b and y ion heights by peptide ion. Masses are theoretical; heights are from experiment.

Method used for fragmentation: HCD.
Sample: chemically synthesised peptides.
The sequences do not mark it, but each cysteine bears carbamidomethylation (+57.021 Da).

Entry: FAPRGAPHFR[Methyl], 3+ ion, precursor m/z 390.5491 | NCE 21
476.267 ... 1000 <y8++>
511.786 ... 250 <y9++>
219.113 ... 90 <b2>
285.661 ... 70 <y4++>
336.203 ... 60 <y2>
600.325 ... 60 <b6>
473.262 ... 50 <y3>
417.722 ... 30 <b8++>
570.315 ... 30 <y4>
300.666 ... 20 <b6++>
189.135 ... 10 <y1>
529.288 ... 10 <b5>

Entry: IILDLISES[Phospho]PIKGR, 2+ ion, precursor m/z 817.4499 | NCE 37
227.175 ... 1000 <b2>
455.286 ... 990 <b4>
570.372 ... 840 <y5>
175.119 ... 570 <y1>
232.140 ... 520 <y2>
953.445 ... 310 <y8>
360.235 ... 270 <y3>
568.370 ... 210 <b5>
340.259 ... 160 <b3>
1179.613 ... 160 <y10>
1066.529 ... 130 <y9>

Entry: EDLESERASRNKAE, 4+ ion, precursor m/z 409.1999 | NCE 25
426.213 ... 1000 <y11+++>
383.199 ... 780 <y10+++>
463.908 ... 520 <y12+++>
502.250 ... 180 <y13+++>
638.816 ... 120 <y11++>
574.294 ... 110 <y10++>
148.060 ... 60 <y1>
496.246 ... 50 <b13+++>
354.188 ... 40 <y9+++>
219.098 ... 20 <y2>
311.174 ... 20 <y8+++>
466.257 ... 20 <y8++>
245.077 ... 10 <b2>
530.778 ... 10 <y9++>

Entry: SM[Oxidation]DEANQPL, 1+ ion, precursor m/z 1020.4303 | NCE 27
792.283 ... 1000 <b7>
664.224 ... 290 <b6>
550.181 ... 260 <b5>
479.144 ... 240 <b4>
229.155 ... 210 <y2>
235.075 ... 100 <b2>
350.102 ... 100 <b3>
357.213 ... 80 <y3>
132.102 ... 50 <y1>
471.256 ... 50 <y4>
889.336 ... 30 <b8>
542.293 ... 20 <y5>

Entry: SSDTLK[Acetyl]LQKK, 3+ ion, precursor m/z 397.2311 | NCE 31
686.456 ... 1000 <y5>
516.350 ... 640 <y4>
450.797 ... 520 <y7++>
508.311 ... 470 <y8++>
175.071 ... 420 <b2>
799.540 ... 410 <y6>
275.208 ... 390 <y2>
400.274 ... 360 <y6++>
147.113 ... 320 <y1>
551.827 ... 320 <y9++>
343.732 ... 230 <y5++>
403.266 ... 210 <y3>
900.588 ... 150 <y7>
391.146 ... 40 <b4>
290.098 ... 30 <b3>

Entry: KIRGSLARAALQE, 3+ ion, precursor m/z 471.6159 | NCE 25
569.364 ... 1000 <b11++>
633.394 ... 730 <b12++>
148.060 ... 680 <y1>
512.822 ... 130 <b10++>
276.119 ... 70 <y2>
328.216 ... 20 <b6++>
441.785 ... 20 <b8++>
642.873 ... 20 <y12++>
363.735 ... 10 <b7++>
477.304 ... 10 <b9++>

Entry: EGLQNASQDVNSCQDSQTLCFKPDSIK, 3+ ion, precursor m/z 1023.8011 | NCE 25
1229.055 ... 1000 <y21++>
1321.595 ... 584 <y23++>
1264.573 ... 483 <y22++>
1014.462 ... 449 <y17++>
1121.509 ... 416 <y19++>
1185.539 ... 259 <y20++>
1063.996 ... 214 <y18++>
559.309 ... 180 <y5>
957.440 ... 157 <y16++>
497.755 ... 101 <y8++>
994.503 ... 101 <y8>
428.214 ... 90 <b4>
347.229 ... 79 <y3>
613.294 ... 79 <b6>
687.404 ... 79 <y6>
913.924 ... 79 <y15++>
1256.047 ... 79 <b22++>
1385.624 ... 79 <y24++>
604.821 ... 67 <y10++>
712.366 ... 67 <y12++>
187.071 ... 56 <b2>
300.155 ... 56 <b3>
834.472 ... 56 <y7>
769.880 ... 45 <y13++>
1156.523 ... 45 <b11>
700.326 ... 34 <b7>
1107.587 ... 34 <y9>
1423.725 ... 34 <y12>
147.113 ... 22 <y1>
542.257 ... 22 <b5>
554.297 ... 22 <y9++>
833.909 ... 22 <y14++>
1208.634 ... 22 <y10>
668.850 ... 11 <y11++>
1042.480 ... 11 <b10>

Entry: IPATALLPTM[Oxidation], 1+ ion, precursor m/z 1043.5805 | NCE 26
567.350 ... 1000 <b6>
680.434 ... 880 <b7>
364.154 ... 420 <y3>
454.266 ... 250 <b5>
477.238 ... 180 <y4>
590.322 ... 30 <y5>
878.535 ... 30 <b9>
777.487 ... 20 <b8>
166.053 ... 10 <y1>
267.101 ... 10 <y2>
383.229 ... 10 <b4>
661.359 ... 10 <y6>
762.407 ... 10 <y7>
930.496 ... 10 <y9>

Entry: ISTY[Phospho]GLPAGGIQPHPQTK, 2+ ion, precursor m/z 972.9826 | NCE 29
1230.659 ... 1000 <y12>
473.272 ... 230 <y4>
707.383 ... 200 <y6>
602.222 ... 180 <b5>
1062.569 ... 150 <y10>
715.306 ... 120 <b6>
1400.765 ... 90 <y14>
615.833 ... 70 <y12++>
1005.548 ... 50 <y9>
1133.606 ... 50 <y11>
545.201 ... 40 <b4>
835.442 ... 40 <y7>
1343.743 ... 40 <y13>
610.331 ... 30 <y5>
872.925 ... 30 <y16++>
916.441 ... 30 <y17++>
1238.582 ... 30 <b12>
1472.693 ... 30 <b14>
147.113 ... 10 <y1>
248.160 ... 10 <y2>
822.401 ... 10 <y15++>
883.396 ... 10 <b8>
948.526 ... 10 <y8>
1110.523 ... 10 <b11>

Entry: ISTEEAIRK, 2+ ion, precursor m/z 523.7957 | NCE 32
933.500 ... 1000 <y8>
846.468 ... 740 <y7>
616.378 ... 530 <y5>
745.420 ... 450 <y6>
467.254 ... 350 <y8++>
487.335 ... 310 <y4>
423.738 ... 290 <y7++>
201.123 ... 240 <b2>
147.113 ... 130 <y1>
416.298 ... 100 <y3>
303.214 ... 90 <y2>
373.214 ... 50 <y6++>
900.479 ... 40 <b8>
308.692 ... 20 <y5++>

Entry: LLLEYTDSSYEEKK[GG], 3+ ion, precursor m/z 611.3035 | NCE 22
803.368 ... 1000 <y12++>
227.175 ... 400 <b2>
746.826 ... 310 <y11++>
682.304 ... 270 <y10++>
647.336 ... 210 <y4>
859.910 ... 180 <y13++>
810.399 ... 150 <y5>
518.293 ... 90 <y3>
340.259 ... 70 <b3>
405.703 ... 70 <y5++>
469.302 ... 70 <b4>
600.773 ... 60 <y9++>
897.431 ... 60 <y6>
984.463 ... 60 <y7>
1099.490 ... 50 <y8>
261.156 ... 40 <y1>
389.251 ... 40 <y2>
848.440 ... 40 <b7>
1022.504 ... 40 <b9>
1200.538 ... 40 <y9>
449.219 ... 30 <y6++>
550.249 ... 30 <y8++>
935.472 ... 30 <b8>
1363.601 ... 30 <y10>
324.172 ... 20 <y4++>
492.735 ... 20 <y7++>
632.365 ... 20 <b5>
733.413 ... 20 <b6>

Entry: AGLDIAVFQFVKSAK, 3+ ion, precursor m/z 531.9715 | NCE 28
676.882 ... 1000 <y12++>
562.827 ... 910 <y10++>
619.369 ... 530 <y11++>
761.935 ... 440 <y14++>
357.177 ... 320 <b4>
527.308 ... 290 <y9++>
733.424 ... 260 <y13++>
477.774 ... 240 <y8++>
954.541 ... 170 <y8>
242.150 ... 140 <b3>
129.066 ... 130 <b2>
679.414 ... 110 <y6>
305.182 ... 80 <y3>
470.261 ... 80 <b5>
807.472 ... 80 <y7>
433.277 ... 60 <y4>
532.345 ... 60 <y5>
147.113 ... 50 <y1>
1053.609 ... 50 <y9>
1124.646 ... 50 <y10>
541.298 ... 30 <b6>
218.150 ... 20 <y2>
404.240 ... 20 <y7++>
640.366 ... 10 <b7>

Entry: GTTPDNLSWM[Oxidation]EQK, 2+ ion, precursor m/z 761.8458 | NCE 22
632.287 ... 1000 <y10++>
682.811 ... 270 <y11++>
824.361 ... 160 <y6>
1263.567 ... 130 <y10>
737.329 ... 60 <y5>
551.249 ... 40 <y4>
937.445 ... 40 <y7>
404.214 ... 30 <y3>
699.331 ... 30 <b7>
1051.488 ... 30 <y8>
147.113 ... 20 <y1>
275.171 ... 20 <y2>
1166.515 ... 20 <y9>
786.363 ... 10 <b8>

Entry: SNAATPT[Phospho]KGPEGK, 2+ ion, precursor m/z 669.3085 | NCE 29
273.119 ... 1000 <b3>
202.082 ... 870 <b2>
893.413 ... 780 <y8>
994.461 ... 600 <y9>
344.156 ... 530 <b4>
204.134 ... 490 <y2>
487.251 ... 490 <y5>
445.204 ... 430 <b5>
615.346 ... 370 <y6>
568.771 ... 340 <y11++>
147.113 ... 270 <y1>
1065.498 ... 250 <y10>
851.366 ... 180 <b8>
430.230 ... 170 <y4>
497.734 ... 160 <y9++>
1134.483 ... 130 <b11>
447.210 ... 110 <y8++>